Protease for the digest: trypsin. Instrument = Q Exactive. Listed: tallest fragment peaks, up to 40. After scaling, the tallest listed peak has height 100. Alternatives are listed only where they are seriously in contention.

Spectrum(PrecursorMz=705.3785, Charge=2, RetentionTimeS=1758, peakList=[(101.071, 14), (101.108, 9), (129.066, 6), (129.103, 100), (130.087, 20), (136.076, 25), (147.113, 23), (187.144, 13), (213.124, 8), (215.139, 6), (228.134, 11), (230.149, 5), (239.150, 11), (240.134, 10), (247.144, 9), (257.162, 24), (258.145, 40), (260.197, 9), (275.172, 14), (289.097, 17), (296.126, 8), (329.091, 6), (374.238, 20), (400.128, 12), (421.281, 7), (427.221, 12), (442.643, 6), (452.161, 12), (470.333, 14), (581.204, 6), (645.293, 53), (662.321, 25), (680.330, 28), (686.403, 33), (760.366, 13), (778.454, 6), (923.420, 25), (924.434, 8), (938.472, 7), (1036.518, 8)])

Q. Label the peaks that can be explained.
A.
129.103 → y1-H2O
258.145 → y2-NH3
136.076 → imm. Y
923.420 → b8
257.162 → y2-H2O
147.113 → y1
374.238 → y3
130.087 → y1-NH3
289.097 → int(C(+57.02)GA)
101.071 → imm. Q
275.172 → y2
760.366 → b7
452.161 → int(C(+57.02)GAY)
101.108 → a1
213.124 → b2-NH3
1036.518 → b9
938.472 → y8
778.454 → y7
230.149 → b2

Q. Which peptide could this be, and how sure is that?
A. {"KTIEC(+57.02)GAYIVQK": 0.99}

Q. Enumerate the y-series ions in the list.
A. y1, y2, y3, y7 and y8.